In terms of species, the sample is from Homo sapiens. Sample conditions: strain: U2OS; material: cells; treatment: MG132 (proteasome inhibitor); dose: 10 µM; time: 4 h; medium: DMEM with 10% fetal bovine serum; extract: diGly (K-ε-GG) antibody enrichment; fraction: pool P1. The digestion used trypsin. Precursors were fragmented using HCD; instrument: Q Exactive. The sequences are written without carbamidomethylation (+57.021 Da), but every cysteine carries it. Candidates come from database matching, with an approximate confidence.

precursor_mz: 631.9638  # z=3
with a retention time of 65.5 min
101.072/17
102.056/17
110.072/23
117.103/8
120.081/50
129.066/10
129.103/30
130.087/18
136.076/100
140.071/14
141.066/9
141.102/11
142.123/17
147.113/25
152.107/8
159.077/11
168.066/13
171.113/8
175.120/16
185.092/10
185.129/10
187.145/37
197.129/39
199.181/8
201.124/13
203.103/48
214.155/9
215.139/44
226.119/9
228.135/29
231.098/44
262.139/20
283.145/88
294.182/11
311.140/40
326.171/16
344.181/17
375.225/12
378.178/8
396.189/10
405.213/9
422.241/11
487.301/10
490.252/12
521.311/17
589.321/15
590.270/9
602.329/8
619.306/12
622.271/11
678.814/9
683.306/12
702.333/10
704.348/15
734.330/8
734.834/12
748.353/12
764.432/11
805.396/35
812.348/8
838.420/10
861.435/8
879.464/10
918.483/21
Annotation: y1 175.12, y5 683.31, y6 812.35, y10²⁺ 622.27, y11²⁺ 678.81, b2 311.14, y5-CH4SO 619.31, y6-CH4SO 748.35, y7-CH4SO 861.44, y10-CH4SO²⁺ 590.27, y12-NH3²⁺ 734.33, a2 283.15, imm(Q) 101.07, imm(E) 102.06, imm(H) 110.07, imm(F) 120.08, imm(Y) 136.08, y12-NH3²⁺ M+1 734.83
Peptide: YFVQLCSALEHM(ox)HSR
Certainty: 99%
PTMs: oxidation on M12; Elemental formula: C82H124N24O24S2; Mass error: +1.8 ppm; Intensity explained: 37%; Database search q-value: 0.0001; Source protein: Serine/threonine-protein kinase Nek7 (NEK7, Q8TDX7); Residues: 141-155; Organism: Homo sapiens; Precursor neutral mass: 1892.870 Da; Residues whose order the peaks leave open: Y1-F2, V3-Q4, C6-L9, H11-S14